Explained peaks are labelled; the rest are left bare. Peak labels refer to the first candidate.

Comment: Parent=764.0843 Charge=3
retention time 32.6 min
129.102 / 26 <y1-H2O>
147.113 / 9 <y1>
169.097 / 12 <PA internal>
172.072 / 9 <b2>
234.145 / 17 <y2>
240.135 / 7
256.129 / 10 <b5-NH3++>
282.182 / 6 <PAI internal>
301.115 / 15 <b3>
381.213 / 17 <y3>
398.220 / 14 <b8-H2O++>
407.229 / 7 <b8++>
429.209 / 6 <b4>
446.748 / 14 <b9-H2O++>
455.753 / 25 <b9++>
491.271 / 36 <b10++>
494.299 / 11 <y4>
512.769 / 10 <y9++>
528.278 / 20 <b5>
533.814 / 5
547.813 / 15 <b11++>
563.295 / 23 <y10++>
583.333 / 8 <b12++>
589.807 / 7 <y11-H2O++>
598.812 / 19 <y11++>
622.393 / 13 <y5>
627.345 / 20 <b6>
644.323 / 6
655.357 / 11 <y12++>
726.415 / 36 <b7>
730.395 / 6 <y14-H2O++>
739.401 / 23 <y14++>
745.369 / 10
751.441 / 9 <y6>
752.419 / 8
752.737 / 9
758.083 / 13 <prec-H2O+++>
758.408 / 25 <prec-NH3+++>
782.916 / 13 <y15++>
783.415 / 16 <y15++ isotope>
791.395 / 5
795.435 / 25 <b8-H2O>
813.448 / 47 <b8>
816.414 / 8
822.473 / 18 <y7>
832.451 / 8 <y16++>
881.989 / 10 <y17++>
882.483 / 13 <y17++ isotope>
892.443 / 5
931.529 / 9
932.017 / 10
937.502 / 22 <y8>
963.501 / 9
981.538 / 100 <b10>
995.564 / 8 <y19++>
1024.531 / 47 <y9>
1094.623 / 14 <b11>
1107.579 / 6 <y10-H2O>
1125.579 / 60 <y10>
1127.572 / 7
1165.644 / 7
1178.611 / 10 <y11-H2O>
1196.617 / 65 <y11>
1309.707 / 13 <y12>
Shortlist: {"NGEKVVVSPAIATSDAEKIFSK": "99%"}
Modifications: none; Mass error: +4.1 ppm; Bond coverage: 20 of 21; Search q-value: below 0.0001; Protein match: Peroxidase (Celly_1157, F0RFN7); Organism: Cellulophaga lytica; Measured neutral mass: 2289.231 Da; Stretches of unproven order: N1-G2

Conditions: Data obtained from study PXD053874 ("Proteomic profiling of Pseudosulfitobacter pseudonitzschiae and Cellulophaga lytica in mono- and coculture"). The study covers Cellulophaga lytica and Pseudosulfitobacter pseudonitzschiae. Sample conditions: material: cells from agar colonies; medium: RMAR agar (1.2% agar). The digesting enzyme was trypsin. Fragmentation: HCD; instrument: Orbitrap Exploris 480.